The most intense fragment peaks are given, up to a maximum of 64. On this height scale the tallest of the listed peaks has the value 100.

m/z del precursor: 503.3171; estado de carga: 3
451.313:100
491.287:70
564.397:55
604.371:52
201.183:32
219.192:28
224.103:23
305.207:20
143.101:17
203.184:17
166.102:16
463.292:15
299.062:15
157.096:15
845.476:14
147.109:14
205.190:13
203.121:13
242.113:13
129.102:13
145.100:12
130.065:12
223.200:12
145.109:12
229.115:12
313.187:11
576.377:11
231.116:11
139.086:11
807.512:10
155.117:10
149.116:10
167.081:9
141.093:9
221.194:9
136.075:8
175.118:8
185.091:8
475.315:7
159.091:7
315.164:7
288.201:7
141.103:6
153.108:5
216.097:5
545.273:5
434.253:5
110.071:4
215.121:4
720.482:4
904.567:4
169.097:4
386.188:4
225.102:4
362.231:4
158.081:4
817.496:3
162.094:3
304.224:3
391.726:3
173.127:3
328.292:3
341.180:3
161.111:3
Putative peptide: (+304.21)-WLPSGVLK(+304.21), 0.99
Modifications: an iTRAQ 8-plex tag on the N-terminus and an iTRAQ 8-plex tag on K8 | Molecular formula: C58[13C]14H118N16[15N]2O16 | Calculated monoisotopic mass: 1506.9384 Da | Precursor mass error: -5.9 ppm | Bond coverage: 7 of 7 | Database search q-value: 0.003 | Protein match: Long-chain-fatty-acid--CoA ligase (A0A5J6BAJ3) | Species: Ctenopharyngodon idella | Observed mass: 1506.929 Da | Residues the ladder does not order: none
Annotated peaks: {"y1": 451.313, "b1": 491.287, "y2": 564.397, "b2": 604.371, "PSG-18 internal": 224.103, "intact tag": 305.207, "a1": 463.292, "GV internal": 157.096, "b5": 845.476, "PSG internal": 242.113, "GV-28 internal": 129.102, "a2": 576.377, "y5": 807.512, "PS-18 internal": 167.081, "PS internal": 185.091, "immonium W": 159.091, "y4": 720.482, "y6": 904.567, "PSGV internal": 341.180}

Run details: Protein cleavage by trypsin. Mass spectrometer: Q Exactive.